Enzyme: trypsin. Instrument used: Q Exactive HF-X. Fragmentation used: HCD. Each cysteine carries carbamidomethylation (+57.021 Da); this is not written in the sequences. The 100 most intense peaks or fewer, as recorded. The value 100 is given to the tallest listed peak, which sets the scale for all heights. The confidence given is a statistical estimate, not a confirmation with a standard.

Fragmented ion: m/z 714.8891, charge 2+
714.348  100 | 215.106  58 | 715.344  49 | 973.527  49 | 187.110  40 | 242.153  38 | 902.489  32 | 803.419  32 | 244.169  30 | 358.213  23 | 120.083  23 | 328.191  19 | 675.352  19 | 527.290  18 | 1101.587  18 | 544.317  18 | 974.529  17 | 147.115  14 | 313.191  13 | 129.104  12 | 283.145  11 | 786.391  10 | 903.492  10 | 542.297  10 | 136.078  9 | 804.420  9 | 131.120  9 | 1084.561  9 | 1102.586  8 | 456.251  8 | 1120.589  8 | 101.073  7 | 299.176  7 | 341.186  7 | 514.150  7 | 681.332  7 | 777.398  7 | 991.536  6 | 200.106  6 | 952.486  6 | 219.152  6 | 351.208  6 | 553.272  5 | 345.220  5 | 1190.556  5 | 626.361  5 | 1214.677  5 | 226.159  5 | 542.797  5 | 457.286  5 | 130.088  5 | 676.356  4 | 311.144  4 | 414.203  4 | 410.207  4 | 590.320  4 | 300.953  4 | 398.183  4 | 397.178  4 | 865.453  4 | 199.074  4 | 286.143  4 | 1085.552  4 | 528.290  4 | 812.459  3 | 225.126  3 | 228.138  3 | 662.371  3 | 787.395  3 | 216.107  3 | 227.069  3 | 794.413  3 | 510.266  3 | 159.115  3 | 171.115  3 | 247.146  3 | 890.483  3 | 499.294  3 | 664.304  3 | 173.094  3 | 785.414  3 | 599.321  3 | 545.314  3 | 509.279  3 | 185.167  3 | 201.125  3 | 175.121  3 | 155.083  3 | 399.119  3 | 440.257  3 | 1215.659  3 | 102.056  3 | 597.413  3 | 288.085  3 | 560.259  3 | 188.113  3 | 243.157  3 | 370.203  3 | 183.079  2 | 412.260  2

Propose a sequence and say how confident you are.
DVLQAVQMSVNPK
ID confidence: very strong, 99%

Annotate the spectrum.
y1+ = 147.115; y2+ = 244.169; y3+ = 358.213; y4+ = 457.286; y5+ = 544.317; y6+ = 675.352; y7+ = 803.419; y8+ = 902.489; y9+ = 973.527; y10+ = 1101.587; y11+ = 1214.677; b2+ = 215.106; b3+ = 328.191; b4+ = 456.251; b5+ = 527.290; b6+ = 626.361; y1-H2O+ = 129.104; y1-NH3+ = 130.088; y2-H2O+ = 226.159; y3-NH3+ = 341.186; y4-NH3+ = 440.257; y7-H2O+ = 785.414; y7-NH3+ = 786.391; y10-NH3+ = 1084.561; y10-H2O++ = 542.297; y11-NH3++ = 599.321; b5-H2O+ = 509.279; b5-NH3+ = 510.266; a2+ = 187.110; a5+ = 499.294; int(AV) = 171.115; int(QA) = 200.106; int(VQ) = 228.138; int(LQ) = 242.153; int(QAV) = 299.176; int(LQA) = 313.191; int(VLQA) = 412.260; imm(Q) = 101.073; a2+ iso1 = 188.113; b2+ iso1 = 216.107; int(LQ) iso1 = 243.157; b5+ iso1 = 528.290; y10-H2O++ iso1 = 542.797; y6+ iso1 = 676.356; y7-NH3+ iso1 = 787.395; y7+ iso1 = 804.420; y8+ iso1 = 903.492; y9+ iso1 = 974.529; y10+ iso1 = 1102.586

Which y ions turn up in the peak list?
y1, y2, y3, y4, y5, y6, y7, y8, y9, y10 and y11.

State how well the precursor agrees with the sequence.
Calculation gives m/z 714.8794, hence an error of +13.6 ppm.

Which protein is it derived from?
Flotillin-like protein FloA (yqfA, A0A1D2LVS8, Brochothrix thermosphacta), residues 122 to 134.